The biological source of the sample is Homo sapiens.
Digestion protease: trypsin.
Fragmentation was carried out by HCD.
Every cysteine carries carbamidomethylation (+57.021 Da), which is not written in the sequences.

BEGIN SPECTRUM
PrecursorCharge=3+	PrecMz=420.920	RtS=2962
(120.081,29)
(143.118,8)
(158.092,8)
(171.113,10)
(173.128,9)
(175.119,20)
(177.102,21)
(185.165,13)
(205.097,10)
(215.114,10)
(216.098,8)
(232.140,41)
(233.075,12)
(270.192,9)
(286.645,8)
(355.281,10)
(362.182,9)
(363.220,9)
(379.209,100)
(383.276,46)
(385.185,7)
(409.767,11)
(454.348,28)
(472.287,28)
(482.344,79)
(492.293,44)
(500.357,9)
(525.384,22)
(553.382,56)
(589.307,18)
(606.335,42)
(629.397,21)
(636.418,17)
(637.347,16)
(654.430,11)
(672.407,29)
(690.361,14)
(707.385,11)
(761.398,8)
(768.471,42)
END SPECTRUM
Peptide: RILVATNLFGR at M+1
P(correct): 90%
Next best: none
PTMs: none; Monoisotopic mass: 1258.7510 Da; Share of listed intensity explained: 81%; Cleavages seen: 9 of 10; Observed mass: 1259.738 Da (M+1 peak)
Assignments: y3 379.209 | b4 482.344 | b5 553.382 | b3 383.276 | y4 492.293 | b7 768.471 | y5 606.335 | y2 232.140 | F immonium 120.081 | a4 454.348 | a5 525.384 | FG-CO internal 177.102 | y1 175.119 | y5-NH3 589.307 | b6-H2O 636.418 | y6-NH3 690.361 | b6 654.430 | y6 707.385 | a3 355.281 | VA internal 171.113 | y2-NH3 215.114 | FG internal 205.097 | y3-NH3 362.182 | b2 270.192 | TN internal 216.098 | y7-NH3 761.398 | VA-CO internal 143.118 | y1-NH3 158.092